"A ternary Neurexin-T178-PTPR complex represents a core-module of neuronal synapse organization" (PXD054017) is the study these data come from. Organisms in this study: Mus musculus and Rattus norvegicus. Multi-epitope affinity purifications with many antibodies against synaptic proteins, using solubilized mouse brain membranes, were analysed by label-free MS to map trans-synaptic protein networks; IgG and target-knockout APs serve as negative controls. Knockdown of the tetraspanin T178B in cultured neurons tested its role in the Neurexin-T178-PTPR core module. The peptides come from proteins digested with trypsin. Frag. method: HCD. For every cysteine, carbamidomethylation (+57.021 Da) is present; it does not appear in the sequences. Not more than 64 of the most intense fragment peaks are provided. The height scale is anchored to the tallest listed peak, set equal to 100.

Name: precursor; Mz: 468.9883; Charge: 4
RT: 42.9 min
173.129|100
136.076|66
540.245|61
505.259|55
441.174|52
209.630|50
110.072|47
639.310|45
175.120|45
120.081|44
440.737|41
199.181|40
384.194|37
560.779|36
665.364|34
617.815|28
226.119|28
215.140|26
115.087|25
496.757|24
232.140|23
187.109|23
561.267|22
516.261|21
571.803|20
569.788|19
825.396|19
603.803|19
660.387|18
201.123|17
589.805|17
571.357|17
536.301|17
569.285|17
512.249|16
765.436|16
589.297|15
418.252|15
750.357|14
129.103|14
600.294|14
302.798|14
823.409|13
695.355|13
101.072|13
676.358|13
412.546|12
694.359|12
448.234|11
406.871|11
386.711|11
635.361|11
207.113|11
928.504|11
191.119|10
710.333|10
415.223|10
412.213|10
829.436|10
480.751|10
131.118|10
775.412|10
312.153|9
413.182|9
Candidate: DSTHVVPQEISFDSRR
ID confidence: very strong, 99%
Modified residues: none
Precursor error: +6.1 ppm
Matched intensity: 55%
Bonds covered: 9 of 15
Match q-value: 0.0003
Precursor neutral mass: 1871.924 Da
Assigned peaks: 173.129 int IS-28; 540.245 b5; 505.259 y8^2; 441.174 b4; 209.630 y3^2; 110.072 imm H; 639.310 b6; 175.120 y1; 120.081 imm F; 440.737 y7^2; 384.194 y6^2; 560.779 y9-17^2; 617.815 y10^2; 226.119 int PQ; 516.261 y4-17; 569.788 y9^2 M+1; 201.123 int IS; 569.285 y9^2; 512.249 a5; 418.252 y3; 750.357 y6-17; 101.072 imm Q; 412.546 y10^3 M+1; 412.213 y10^3; 413.182 a4